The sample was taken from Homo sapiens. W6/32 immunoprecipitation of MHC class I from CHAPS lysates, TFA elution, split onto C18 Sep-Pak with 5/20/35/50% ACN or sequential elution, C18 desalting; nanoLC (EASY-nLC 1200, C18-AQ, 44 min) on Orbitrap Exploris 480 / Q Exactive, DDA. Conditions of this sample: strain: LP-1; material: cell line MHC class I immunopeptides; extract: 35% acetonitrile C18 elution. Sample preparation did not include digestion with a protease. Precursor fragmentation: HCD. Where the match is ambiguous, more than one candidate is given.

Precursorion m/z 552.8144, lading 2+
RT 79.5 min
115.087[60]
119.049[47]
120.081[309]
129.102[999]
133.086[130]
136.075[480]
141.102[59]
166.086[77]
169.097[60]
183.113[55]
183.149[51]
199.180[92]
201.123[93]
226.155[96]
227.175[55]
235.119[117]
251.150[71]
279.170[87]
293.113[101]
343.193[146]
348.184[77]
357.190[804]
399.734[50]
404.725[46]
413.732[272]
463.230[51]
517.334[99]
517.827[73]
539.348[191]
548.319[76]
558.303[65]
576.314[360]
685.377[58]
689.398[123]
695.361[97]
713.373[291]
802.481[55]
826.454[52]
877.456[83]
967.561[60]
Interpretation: HPIDLHLLF 99%
PTMs: none
Monoisotopic mass: 1103.6128 Da
Cleavages seen: 7 of 8
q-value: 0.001
Protein: Vacuolar fusion protein MON1 homolog A (MON1A, Q86VX9)
Observed mass: 1103.614 Da
Order not fixed by the main ion series: I3-D4
Fragment annotation:
y1: 166.086
y2: 279.170
y8: 967.561
b2: 235.119
b4: 463.230
b5: 576.314
b6: 713.373
b6(2+): 357.190
b7: 826.454
b7(2+): 413.732
b5-H2O: 558.303
b6-H2O: 695.361
b6-H2O(2+): 348.184
b7-H2O(2+): 404.725
a5: 548.319
a6: 685.377
internal LL-CO: 199.180
internal LL: 227.175
internal LH: 251.150
internal PIDLHL: 689.398
imm. F: 120.081